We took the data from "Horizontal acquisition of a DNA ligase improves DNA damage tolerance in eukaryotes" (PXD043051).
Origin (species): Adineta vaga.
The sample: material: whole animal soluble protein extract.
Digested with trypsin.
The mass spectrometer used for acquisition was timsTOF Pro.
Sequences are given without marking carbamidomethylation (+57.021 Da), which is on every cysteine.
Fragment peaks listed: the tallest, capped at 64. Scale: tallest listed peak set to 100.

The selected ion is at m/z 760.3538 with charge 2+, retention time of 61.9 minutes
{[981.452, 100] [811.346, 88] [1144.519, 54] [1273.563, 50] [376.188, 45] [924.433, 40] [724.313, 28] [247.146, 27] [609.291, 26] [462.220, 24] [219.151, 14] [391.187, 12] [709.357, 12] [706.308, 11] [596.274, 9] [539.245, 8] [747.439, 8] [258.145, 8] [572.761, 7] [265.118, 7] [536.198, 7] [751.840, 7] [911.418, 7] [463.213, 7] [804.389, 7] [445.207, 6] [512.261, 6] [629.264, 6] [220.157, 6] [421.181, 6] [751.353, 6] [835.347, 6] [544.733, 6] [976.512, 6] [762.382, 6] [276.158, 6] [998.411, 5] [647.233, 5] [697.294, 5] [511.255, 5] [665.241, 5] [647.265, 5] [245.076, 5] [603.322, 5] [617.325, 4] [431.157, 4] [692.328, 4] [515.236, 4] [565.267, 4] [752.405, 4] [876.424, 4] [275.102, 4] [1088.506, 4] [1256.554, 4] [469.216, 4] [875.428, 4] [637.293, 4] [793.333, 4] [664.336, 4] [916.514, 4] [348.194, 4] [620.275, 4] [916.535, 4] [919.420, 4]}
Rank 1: FVEYGLSDFADEK (confidence 0.99)
Modified residues: none
Intensity explained: 77%
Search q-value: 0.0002
Precursor neutral mass: 1518.693 Da
Order not shown by the fragments: F1-V2, E12-K13
Annotated peaks: 276.158: y2, 391.187: y3, 462.220: y4, 609.291: y5, 724.313: y6, 811.346: y7, 924.433: y8, 981.452: y9, 1144.519: y10, 572.761: y10^2+, 1273.563: y11, 637.293: y11^2+, 247.146: b2, 376.188: b3, 539.245: b4, 596.274: b5, 709.357: b6, 911.418: b8, 258.145: y2-18, 706.308: y6-18, 793.333: y7-18, 1256.554: y11-17, 219.151: a2, 348.194: a3, 511.255: a4, 751.353: parent-18^2+, 751.840: parent-17^2+, 245.076: internal DE